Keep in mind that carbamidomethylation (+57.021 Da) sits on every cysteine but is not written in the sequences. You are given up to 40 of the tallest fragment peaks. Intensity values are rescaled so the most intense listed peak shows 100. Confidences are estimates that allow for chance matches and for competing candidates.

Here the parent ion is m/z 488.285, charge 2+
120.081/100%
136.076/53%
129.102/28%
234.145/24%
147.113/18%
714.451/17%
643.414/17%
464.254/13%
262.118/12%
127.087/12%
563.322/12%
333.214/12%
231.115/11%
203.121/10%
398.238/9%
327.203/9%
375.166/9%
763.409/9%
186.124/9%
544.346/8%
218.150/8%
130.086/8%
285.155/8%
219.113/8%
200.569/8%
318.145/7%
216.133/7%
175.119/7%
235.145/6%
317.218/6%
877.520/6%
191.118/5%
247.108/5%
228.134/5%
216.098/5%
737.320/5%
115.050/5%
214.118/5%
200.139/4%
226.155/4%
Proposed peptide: GGFAVNLVAK, confident, 99%
Modified residues: none
Calculated monoisotopic mass: 974.5549 Da
Cleavages seen: 7 of 9
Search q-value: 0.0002
Protein: 3-hydroxyisobutyrate dehydrogenase (GEV33_009687, A0A8J6HE63)
Position in protein: 220-229
Organism: Tenebrio molitor
Precursor neutral mass: 974.555 Da
Residues whose order the peaks leave open: N6-L7
Fragment assignments: 120.081: imm F; 129.102: y1-H2O; 147.113: y1; 714.451: y7; 643.414: y6; 262.118: b3; 398.238: internal AVNL; 327.203: internal VNL; 544.346: y5; 218.150: y2; 130.086: y1-NH3; 285.155: internal AVN; 317.218: y3; 115.050: b2; 200.139: y2-H2O

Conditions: The biological source of the sample is Tenebrio molitor. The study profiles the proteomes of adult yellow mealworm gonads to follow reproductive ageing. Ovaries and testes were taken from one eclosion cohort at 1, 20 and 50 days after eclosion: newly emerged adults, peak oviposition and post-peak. Gonad proteins digested to peptides; EASY-nLC 1200 with C18 trap and 15 cm analytical column, 120-min gradient, Q Exactive HF, data-dependent acquisition. Protease used: trypsin. MS instrument: Q Exactive HF | fragmentation: HCD.